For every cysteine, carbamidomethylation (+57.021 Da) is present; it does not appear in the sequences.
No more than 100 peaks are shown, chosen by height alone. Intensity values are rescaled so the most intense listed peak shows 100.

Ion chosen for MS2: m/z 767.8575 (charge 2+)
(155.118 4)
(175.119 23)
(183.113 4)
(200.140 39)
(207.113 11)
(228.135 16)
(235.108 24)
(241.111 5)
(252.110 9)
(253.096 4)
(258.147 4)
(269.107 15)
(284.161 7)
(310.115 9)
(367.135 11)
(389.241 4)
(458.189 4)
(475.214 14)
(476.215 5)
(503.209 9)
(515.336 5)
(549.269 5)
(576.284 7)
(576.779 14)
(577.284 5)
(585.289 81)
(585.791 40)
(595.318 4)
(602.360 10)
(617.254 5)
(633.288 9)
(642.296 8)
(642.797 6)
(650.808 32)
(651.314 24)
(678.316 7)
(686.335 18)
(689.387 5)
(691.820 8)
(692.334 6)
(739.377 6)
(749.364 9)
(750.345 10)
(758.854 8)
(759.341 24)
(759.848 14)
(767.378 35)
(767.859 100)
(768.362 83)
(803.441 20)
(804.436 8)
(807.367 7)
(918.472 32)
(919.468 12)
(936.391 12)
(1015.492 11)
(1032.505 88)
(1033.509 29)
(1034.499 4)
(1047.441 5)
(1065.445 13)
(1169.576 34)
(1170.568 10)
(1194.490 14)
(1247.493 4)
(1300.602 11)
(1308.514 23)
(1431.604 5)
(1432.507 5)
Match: YAMHNDNSSGGLIR (confidence 0.99)
Calculated monoisotopic mass: 1533.6994 Da | Bonds covered: 11 of 13 | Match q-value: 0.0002 | Measured neutral mass: 1533.700 Da | Order not fixed by the main ion series: G10-L12
Matched peaks: prec^2 = 767.859 | y10 = 1032.505 | prec^2 13C = 768.362 | y11^2 = 585.289 | y11^2 13C = 585.791 | y11 = 1169.576 | y9 = 918.472 | y12^2 = 650.808 | y10 13C = 1033.509 | prec-NH3^2 = 759.341 | y12^2 13C = 651.314 | b2 = 235.108 | y1 = 175.119 | y8 = 803.441 | y13^2 = 686.335 | int MH = 269.107 | y11-NH3^2 = 576.779 | a4 = 475.214 | prec-NH3^2 13C = 759.848 | y9 13C = 919.468 | a2 = 207.113 | y12 = 1300.602 | y10-NH3 = 1015.492 | int HND = 367.135 | y6 = 602.360 | int HN = 252.110 | b4 = 503.209 | prec-H2O^2 = 758.854 | y12-NH3^2 = 642.296 | y11-H2O^2 = 576.284 | y12-NH3^2 13C = 642.797 | y11-NH3^2 13C = 577.284 | y7 = 689.387 | a4 13C = 476.215 | b5 = 617.254 | y5 = 515.336 | int MH-CO = 241.111 | b12 = 1247.493
Probably mixed in: NLNEEEEECLEK/2 at m/z 768.33, with b2 = 228.135 | y3 = 389.241 | y4 = 549.269 | y5 = 678.316 | y8 = 1065.445 | y9 = 1194.490

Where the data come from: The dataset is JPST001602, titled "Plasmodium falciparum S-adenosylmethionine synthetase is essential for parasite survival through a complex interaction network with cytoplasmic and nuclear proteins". Digested with trypsin. Frag. method: HCD.